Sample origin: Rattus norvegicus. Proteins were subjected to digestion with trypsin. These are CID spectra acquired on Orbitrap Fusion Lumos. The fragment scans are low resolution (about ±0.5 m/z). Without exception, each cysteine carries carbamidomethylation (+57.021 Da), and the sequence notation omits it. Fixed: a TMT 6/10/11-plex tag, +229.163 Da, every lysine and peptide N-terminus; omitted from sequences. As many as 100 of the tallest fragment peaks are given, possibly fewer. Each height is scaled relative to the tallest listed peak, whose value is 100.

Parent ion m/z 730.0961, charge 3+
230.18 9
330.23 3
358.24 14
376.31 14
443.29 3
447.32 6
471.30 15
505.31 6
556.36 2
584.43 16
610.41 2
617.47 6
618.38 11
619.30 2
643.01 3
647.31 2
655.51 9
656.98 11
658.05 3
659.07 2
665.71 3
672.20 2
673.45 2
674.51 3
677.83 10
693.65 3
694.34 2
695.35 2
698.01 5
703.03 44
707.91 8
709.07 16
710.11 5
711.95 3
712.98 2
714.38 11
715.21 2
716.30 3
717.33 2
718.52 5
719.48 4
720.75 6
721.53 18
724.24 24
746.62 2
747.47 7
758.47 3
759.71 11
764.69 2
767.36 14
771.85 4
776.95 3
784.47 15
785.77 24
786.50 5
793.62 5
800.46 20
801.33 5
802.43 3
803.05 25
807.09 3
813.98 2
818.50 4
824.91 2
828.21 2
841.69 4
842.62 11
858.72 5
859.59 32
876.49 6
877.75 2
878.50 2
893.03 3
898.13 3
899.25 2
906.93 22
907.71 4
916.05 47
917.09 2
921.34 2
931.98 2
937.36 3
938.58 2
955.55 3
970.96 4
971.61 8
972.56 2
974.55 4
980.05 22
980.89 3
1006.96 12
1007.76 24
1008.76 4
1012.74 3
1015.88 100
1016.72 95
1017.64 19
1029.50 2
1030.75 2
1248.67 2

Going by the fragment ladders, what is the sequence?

In neutral form, the 3+ precursor at m/z 730.0961 has a mass of 2187.266 Da.

The y ladder begins at 19.018 (water plus a proton) and is read from the C-terminus:
y1 376.31: +357.29 = K(+229.16)
y2 505.31: +129.00 = E
y3 618.38: +113.07 = L/I
y4 747.47: +129.09 = E
y5 876.49: +129.02 = E
Between the last y ion and the whole peptide (MH+): 1311.78 = a stretch that the mass alone does not identify

b fragments, read from the N-terminus, starting with one proton (1.007):
b1 358.24: +357.23 = Q with the terminal +229.16
b2 471.30: +113.06 = L/I
b3 584.43: +113.13 = L/I
b4 655.51: +71.08 = A
b5 784.47: +128.96 = E
b7 955.55: +171.08 = perhaps G + N (order unknown)

The complement of y 876.49 lies 357.24 from b 955.55: K(+229.16)

Combined: QLLAE(171.08 Da)KEELEK. These steps give only the mass of each gap. L stands for leucine or isoleucine, which have the same mass.

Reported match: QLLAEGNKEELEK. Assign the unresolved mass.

- GN: calculated 171.064, observed 171.08
Whole peptide: calculated 2187.272 Da, measured 2187.266.

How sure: 99%
Explained peaks:
330.23	a1
358.24	b1
376.31	y1
443.29	a2
471.30	b2
505.31	y2
584.43	b3
617.47	y6^2
618.38	y3
619.30	y3 M+1
655.51	b4
656.98	b8^2
674.51	y7^2
703.03	y8^2
721.53	b9^2
724.24	precursor-H2O^3
747.47	y4
767.36	y9^2 or b5-NH3
784.47	b5
785.77	b10^2
803.05	y10^2
842.62	b11^2
859.59	y11^2
876.49	y5
906.93	b12^2 or y12-H2O^2
916.05	y12^2
955.55	b7